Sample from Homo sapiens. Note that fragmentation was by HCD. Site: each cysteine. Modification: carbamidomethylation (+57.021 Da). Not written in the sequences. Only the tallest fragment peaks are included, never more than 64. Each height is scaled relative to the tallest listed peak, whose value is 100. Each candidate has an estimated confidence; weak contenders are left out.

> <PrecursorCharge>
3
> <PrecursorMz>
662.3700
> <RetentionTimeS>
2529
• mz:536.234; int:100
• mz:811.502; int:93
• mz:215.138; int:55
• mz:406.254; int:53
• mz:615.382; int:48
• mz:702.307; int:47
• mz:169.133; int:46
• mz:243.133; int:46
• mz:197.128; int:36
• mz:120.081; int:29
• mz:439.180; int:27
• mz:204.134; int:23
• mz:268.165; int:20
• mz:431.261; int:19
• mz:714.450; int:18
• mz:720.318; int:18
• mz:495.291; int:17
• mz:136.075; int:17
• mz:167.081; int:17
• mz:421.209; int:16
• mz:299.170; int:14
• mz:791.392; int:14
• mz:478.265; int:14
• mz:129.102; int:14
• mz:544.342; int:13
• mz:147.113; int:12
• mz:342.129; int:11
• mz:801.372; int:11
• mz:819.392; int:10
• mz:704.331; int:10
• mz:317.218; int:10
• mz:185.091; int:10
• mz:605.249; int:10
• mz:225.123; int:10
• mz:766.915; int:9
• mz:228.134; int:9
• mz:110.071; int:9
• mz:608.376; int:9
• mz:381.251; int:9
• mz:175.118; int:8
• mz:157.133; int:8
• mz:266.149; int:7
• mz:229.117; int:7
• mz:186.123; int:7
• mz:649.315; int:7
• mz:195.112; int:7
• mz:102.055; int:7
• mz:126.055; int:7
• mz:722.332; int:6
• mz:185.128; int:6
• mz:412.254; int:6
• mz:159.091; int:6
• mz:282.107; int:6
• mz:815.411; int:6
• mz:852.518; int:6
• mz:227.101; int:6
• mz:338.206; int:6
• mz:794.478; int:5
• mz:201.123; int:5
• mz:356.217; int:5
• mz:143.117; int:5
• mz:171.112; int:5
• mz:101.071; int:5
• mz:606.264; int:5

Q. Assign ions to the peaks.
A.
y1: 147.113
y2: 204.134
y3: 317.218
y4: 431.261
y5: 544.342
y6: 615.382
y7: 714.450
y8: 811.502
y8^2: 406.254
y15^2: 766.915
b2: 243.133
b3: 356.217
y1-H2O: 129.102
y2-H2O: 186.123
y8-NH3: 794.478
b2-H2O: 225.123
b3-H2O: 338.206
a1: 102.055
a2: 215.138
int. PVA: 268.165
int. ALN: 299.170
int. PED: 342.129
int. PVAL: 381.251
int. ALNI: 412.254
int. PPPE: 421.209
int. PPED: 439.180
int. PVALN: 495.291
int. PPPED: 536.234
int. PVALNI: 608.376

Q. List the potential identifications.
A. EILPPPEDPSVPVALNIGK
Posterior probability: 99%

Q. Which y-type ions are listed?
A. y1, y2, y3, y4, y5, y6, y7, y8 and y15.

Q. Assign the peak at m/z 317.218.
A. m/z 317.218: y3, the last 3 residues (IGK), charge 1+.

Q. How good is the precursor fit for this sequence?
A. Error in ppm: 0.0 (calculated m/z 662.3700).

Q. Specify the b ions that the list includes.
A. b2 and b3.